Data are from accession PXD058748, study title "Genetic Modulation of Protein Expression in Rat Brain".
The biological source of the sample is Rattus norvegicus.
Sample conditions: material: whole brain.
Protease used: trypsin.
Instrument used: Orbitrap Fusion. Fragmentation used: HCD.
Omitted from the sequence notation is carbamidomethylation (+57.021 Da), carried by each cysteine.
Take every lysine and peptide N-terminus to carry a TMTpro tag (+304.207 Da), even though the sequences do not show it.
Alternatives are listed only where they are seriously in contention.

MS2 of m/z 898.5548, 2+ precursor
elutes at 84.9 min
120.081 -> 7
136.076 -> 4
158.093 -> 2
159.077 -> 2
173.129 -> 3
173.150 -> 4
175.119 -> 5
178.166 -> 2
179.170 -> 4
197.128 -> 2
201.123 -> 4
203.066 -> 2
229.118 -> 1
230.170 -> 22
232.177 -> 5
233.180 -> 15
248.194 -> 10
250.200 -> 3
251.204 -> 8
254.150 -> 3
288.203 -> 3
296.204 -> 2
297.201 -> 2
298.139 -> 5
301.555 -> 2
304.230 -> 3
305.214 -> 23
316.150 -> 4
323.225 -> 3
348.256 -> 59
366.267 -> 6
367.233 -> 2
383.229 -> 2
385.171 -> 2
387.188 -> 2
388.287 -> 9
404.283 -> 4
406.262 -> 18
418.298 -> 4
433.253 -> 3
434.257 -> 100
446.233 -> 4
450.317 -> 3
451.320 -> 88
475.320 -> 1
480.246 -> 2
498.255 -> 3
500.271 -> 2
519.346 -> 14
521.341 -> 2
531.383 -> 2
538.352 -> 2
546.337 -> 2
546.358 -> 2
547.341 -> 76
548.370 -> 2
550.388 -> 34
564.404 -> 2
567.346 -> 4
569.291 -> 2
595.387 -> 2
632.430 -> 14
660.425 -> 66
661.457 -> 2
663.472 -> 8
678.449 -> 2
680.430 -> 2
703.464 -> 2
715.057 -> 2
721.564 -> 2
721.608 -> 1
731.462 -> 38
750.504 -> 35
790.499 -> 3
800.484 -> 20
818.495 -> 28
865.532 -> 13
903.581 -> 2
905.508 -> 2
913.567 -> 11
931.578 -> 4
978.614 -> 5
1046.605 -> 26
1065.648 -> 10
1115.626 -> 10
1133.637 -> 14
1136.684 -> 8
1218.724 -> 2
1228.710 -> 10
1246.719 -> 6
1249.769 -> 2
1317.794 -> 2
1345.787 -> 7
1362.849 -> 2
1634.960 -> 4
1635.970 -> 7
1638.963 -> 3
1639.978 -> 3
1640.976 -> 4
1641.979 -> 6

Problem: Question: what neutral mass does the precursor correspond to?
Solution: That works out to 1795.095 Da: (m/z − 1.00728) × 2.

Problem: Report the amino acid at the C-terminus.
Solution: K, that is, lysine.

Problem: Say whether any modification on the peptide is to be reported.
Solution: Modifications to report: none.

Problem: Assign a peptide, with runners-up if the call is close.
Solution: ELLASIDSLVK
Match confidence: confident

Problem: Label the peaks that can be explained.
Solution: AS internal = 159.077; SI-28 internal = 173.129; SI internal = 201.123; DS internal = 203.066; ID internal = 229.118; SID-18 internal = 298.139; whole tag = 305.214; SID internal = 316.150; ASID internal = 387.188; a1 = 406.262; b1 = 434.257; y1 = 451.320; a2 = 519.346; b2 = 547.341; y2 = 550.388; a3 = 632.430; b3 = 660.425; y3 = 663.472; a4 = 703.464; b4 = 731.462; y4 = 750.504; a5 = 790.499; b5-18 = 800.484; b5 = 818.495; y5 = 865.532; a6 = 903.581; b6-18 = 913.567; b6 = 931.578; y6 = 978.614; b7 = 1046.605; y7 = 1065.648; b8-18 = 1115.626; b8 = 1133.637; y8 = 1136.684; a9 = 1218.724; b9-18 = 1228.710; b9 = 1246.719; y9 = 1249.769; a10 = 1317.794; b10 = 1345.787; y10 = 1362.849

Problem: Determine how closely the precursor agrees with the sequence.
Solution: The theoretical m/z is 898.5549, which gives an error of -0.1 ppm.